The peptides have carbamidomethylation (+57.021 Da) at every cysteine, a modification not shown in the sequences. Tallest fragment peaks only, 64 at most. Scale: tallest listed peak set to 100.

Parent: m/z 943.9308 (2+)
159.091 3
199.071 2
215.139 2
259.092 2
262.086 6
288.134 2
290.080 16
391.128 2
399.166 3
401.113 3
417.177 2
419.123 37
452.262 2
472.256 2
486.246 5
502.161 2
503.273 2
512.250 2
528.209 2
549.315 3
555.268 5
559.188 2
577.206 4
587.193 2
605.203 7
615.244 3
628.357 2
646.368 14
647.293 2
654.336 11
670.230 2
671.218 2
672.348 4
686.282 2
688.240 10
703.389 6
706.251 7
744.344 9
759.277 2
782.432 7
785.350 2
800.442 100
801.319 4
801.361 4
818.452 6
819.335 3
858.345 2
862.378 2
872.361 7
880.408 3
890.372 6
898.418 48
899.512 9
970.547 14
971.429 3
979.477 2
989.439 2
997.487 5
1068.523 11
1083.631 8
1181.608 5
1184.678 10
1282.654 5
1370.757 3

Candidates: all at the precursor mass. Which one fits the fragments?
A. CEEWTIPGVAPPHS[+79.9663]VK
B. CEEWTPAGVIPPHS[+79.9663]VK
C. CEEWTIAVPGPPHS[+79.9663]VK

It's C: CEEWTIAVPGPPHS[+79.9663]VK. Per candidate, the matched b and y ions number 11 for A, 8 for B and 15 for C.

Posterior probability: 99%
Assigned peaks: y5 (647.293), y6 +P (744.344), y7 +G (801.361), y8 +P (898.418), y9 +V (997.487), y10 +A (1068.523), y11 +I (1181.608), y12 +T (1282.654), b2 +CE (290.080), b3 +E (419.123), b4 +W (605.203), b5 +T (706.251), b6 +I (819.335), b7 +A (890.372), b8 +V (989.439), y4-H3PO4 (452.262), y5-H3PO4 (549.315), y6-H3PO4 (646.368), y7-H3PO4 (703.389), y8-H3PO4 (800.442), y8-H2O (880.408), y9-H3PO4 (899.512), y9-H2O (979.477), y10-H3PO4 (970.547), y11-H3PO4 (1083.631), y12-H3PO4 (1184.678), y13-H3PO4 (1370.757), b3-H2O (401.113), b4-H2O (587.193), b5-H2O (688.240), b6-H2O (801.319), b7-H2O (872.361), b8-H2O (971.429), a2 (262.086), a3 (391.128), a4 (577.206), a7 (862.378), int(TI) (215.139), int(EE) (259.092), int(WT) (288.134), int(EWT-H2O) (399.166), int(EWT) (417.177), int(WTIA) (472.256), int(PGPPH) (486.246), immonium W (159.091)